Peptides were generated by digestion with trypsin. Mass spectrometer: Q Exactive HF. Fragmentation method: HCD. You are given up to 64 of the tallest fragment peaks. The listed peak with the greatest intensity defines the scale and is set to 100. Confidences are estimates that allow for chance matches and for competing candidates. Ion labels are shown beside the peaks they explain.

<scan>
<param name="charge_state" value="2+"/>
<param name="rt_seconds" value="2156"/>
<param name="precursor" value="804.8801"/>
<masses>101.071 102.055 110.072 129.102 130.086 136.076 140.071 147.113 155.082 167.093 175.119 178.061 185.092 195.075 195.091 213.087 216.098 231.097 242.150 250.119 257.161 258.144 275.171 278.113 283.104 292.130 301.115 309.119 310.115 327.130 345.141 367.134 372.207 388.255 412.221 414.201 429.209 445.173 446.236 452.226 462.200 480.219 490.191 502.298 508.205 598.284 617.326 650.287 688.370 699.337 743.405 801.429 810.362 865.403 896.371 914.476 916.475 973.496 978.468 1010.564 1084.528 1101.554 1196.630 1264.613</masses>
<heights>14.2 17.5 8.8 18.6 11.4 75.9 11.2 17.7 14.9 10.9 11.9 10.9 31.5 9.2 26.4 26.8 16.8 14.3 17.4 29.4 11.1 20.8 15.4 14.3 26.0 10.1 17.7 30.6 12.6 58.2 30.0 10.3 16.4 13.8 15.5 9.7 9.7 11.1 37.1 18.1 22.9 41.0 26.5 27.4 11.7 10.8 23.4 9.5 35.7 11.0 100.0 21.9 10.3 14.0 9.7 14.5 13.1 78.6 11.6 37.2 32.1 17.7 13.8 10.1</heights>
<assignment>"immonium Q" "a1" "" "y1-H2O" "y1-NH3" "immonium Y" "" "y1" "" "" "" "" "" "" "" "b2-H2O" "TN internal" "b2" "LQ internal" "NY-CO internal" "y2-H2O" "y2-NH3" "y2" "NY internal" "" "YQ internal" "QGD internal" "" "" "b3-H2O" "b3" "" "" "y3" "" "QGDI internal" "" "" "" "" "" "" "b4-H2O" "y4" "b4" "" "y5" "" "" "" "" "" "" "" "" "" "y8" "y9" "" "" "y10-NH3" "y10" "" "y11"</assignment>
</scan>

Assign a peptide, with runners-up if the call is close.
#1 ETNYQGDIADNLQK: 0.99

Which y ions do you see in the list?
y1, y2, y3, y4, y5, y8, y9, y10 and y11.

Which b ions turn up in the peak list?
b2, b3 and b4.

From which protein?
Importin-9 (Ipo9, Q9VGP4), residues 972 to 985.

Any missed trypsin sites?
Zero.